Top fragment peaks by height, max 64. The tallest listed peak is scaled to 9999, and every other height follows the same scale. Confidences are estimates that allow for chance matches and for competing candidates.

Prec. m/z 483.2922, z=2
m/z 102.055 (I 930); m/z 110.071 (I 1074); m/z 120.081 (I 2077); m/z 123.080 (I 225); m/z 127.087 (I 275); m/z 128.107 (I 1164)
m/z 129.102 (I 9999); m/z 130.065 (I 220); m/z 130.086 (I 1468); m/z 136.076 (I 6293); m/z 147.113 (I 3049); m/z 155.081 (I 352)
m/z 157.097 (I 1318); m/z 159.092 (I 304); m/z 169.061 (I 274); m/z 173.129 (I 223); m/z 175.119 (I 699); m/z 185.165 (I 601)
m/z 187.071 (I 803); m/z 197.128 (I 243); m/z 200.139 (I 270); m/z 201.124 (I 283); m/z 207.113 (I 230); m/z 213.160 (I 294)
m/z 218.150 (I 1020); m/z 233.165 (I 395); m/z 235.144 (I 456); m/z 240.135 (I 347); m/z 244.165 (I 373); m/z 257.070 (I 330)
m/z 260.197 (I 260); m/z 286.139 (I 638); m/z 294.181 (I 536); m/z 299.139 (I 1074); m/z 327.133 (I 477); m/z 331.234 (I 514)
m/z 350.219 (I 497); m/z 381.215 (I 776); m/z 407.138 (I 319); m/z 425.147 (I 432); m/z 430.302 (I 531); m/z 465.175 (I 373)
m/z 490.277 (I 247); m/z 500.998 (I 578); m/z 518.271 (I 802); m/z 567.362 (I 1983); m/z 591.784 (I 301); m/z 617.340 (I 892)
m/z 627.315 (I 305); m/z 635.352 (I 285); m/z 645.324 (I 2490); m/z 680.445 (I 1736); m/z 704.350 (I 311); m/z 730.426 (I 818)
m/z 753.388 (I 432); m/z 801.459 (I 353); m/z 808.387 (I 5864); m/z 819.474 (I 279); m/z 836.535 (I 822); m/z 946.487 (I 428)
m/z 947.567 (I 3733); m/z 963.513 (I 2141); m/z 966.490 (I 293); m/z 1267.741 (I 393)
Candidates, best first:
  EGVLHVLAK	99%
Calculated monoisotopic mass: 964.5706 Da
Intensity explained: 45%
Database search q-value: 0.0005
Observed mass: 964.570 Da
Order taken from the database: none
Explained peaks:
y1: 147.113
y2: 218.150
y3: 331.234
y4: 430.302
y5: 567.362
y6: 680.445
y8: 836.535
b2: 187.071
b3: 286.139
b6: 635.352
b8: 819.474
y1-H2O: 129.102
y1-NH3: 130.086
y2-H2O: 200.139
y2-NH3: 201.124
b2-H2O: 169.061
b4-H2O: 381.215
b5-H2O: 518.271
b6-H2O: 617.340
b7-H2O: 730.426
b8-H2O: 801.459
a1: 102.055
int VLH: 350.219
imm(H): 110.071

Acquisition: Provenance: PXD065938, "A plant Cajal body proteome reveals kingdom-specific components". The sample was obtained from Nicotiana benthamiana. Recorded for this sample: material: leaf nuclear fractions and isolated Cajal bodies; extract: fluorescence-activated sorted nuclei and particles, crosslink reversed; method: label-free, Orbitrap Exploris 480, top20 HCD; pooled peak list. Proteins were subjected to digestion with trypsin. Fragment m/z values are singly charged equivalents where a charge could be assigned, and as recorded otherwise.